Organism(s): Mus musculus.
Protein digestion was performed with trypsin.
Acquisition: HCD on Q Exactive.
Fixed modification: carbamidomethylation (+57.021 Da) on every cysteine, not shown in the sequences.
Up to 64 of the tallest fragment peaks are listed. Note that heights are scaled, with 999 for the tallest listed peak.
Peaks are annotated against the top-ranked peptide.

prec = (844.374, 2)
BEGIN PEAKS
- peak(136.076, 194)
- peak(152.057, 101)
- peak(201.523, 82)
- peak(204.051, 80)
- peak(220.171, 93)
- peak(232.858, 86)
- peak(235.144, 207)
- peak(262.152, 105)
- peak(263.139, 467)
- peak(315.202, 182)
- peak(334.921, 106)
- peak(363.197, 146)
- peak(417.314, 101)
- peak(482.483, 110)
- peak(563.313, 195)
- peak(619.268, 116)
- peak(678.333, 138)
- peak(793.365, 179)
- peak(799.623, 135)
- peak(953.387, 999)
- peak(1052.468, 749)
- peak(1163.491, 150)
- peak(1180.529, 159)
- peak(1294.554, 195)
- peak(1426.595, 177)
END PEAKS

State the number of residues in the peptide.
Number of residues: 14.

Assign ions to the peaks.
y2	262.15
y3	363.20
y5	563.31
y6	678.33
y7	793.37
y8	953.39
y9	1052.47
y10	1180.53
y11	1294.55
b2	263.14
b12	1426.60
y10-NH3	1163.49
a2	235.14
Y immonium	136.08

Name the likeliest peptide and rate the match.
VYMNQVCDDTVTSR (confidence 0.99)

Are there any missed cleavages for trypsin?
None were missed.

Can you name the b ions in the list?
b2 and b12.